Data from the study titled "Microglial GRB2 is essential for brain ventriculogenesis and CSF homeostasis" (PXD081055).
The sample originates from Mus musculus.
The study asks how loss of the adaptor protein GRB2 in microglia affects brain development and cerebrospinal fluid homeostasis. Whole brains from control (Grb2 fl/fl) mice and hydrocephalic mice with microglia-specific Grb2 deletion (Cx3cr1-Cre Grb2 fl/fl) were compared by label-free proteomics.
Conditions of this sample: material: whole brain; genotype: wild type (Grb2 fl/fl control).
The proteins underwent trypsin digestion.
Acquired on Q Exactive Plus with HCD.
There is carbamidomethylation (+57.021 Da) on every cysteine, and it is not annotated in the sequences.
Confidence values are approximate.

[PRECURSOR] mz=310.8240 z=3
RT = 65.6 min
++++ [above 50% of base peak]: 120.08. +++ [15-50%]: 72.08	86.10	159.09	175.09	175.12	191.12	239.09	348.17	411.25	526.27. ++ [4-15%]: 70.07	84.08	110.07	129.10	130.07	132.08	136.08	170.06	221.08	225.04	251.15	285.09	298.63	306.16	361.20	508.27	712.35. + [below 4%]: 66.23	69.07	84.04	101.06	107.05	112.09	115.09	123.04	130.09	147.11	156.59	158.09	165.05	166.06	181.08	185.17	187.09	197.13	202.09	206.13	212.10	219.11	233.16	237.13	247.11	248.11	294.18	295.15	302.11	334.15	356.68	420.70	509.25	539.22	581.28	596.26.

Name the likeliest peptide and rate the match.
AFWDVHR (98%)

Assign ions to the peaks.
72.08 imm. V, 110.07 imm. H, 112.09 imm. R-NH3, 120.08 imm. F, 156.59 y2++, 158.09 y1-NH3+, 159.09 imm. W, 175.12 y1+, 191.12 a2+, 206.13 y3++, 219.11 b2+, 237.13 internal VH, 295.15 y2-NH3+, 302.11 internal WD, 306.16 internal FW-CO, 334.15 internal FW, 348.17 y5-NH3++, 356.68 y5++, 411.25 y3+, 508.27 y4-H2O+, 526.27 y4+, 712.35 y5+

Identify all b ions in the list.
b2.